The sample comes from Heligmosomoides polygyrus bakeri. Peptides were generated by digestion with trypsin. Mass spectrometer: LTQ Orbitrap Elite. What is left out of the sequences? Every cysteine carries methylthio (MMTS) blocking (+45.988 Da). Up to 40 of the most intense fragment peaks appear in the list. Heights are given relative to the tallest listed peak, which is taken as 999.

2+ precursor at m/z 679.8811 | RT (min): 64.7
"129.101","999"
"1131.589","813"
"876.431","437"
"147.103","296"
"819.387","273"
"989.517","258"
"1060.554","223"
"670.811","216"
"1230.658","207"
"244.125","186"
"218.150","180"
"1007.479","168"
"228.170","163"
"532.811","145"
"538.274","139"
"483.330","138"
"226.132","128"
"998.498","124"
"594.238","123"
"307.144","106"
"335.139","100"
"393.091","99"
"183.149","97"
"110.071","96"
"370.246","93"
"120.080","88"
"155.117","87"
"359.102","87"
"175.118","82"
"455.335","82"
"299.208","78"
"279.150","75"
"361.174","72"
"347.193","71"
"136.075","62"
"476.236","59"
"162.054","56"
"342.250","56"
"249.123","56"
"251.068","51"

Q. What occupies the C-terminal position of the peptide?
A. The residue is lysine (K).

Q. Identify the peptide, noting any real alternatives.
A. KVAALSAELEEAK (prob. 99%)

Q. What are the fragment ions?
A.
218.150  y2
347.193  y3
476.236  y4
876.431  y8
989.517  y9
1060.554  y10
1131.589  y11
1230.658  y12
228.170  b2
299.208  b3
370.246  b4
483.330  b5
129.101  y1-H2O
342.250  a4
455.335  a5

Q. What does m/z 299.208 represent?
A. Ion: b3. m/z: 299.208. Corresponds to the first 3 residues (KVA), charge 1+.

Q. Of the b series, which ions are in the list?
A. b2, b3, b4 and b5.